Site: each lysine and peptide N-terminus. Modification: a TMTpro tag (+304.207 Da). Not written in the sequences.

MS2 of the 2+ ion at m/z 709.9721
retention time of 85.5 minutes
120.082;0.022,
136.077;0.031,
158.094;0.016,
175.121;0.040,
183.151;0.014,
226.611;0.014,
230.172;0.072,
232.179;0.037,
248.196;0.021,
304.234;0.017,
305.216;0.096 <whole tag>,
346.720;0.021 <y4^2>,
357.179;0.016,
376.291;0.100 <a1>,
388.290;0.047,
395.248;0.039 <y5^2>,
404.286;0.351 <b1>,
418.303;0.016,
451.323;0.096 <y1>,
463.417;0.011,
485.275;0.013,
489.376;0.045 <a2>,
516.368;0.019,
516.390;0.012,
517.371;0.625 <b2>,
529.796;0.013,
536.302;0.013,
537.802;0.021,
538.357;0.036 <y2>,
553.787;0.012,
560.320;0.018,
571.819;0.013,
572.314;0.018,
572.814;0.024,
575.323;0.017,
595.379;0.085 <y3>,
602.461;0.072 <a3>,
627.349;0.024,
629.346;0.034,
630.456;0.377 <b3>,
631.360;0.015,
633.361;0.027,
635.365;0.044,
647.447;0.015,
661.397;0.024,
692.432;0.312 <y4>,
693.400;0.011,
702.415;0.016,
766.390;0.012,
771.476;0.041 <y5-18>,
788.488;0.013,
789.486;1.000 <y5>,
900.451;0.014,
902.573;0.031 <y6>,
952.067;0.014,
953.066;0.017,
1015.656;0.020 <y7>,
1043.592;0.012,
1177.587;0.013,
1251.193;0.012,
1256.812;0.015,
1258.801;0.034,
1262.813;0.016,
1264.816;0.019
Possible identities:
1) VLIPPGSK, probability 0.99
Elemental formula: C54[13C]14H117N11[15N]4O16; Calculated monoisotopic mass: 1417.9154 Da; Error: +10.0 ppm; Matched intensity: 78%; Bond coverage: 7 of 7; Taxon: Mus musculus; Measured neutral mass: 1417.930 Da; Residues whose order the peaks leave open: none

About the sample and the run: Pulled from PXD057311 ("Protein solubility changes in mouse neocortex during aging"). The sample was prepared from Mus musculus. The enzyme used for digestion was trypsin. Measured on Orbitrap Exploris 480 (HCD).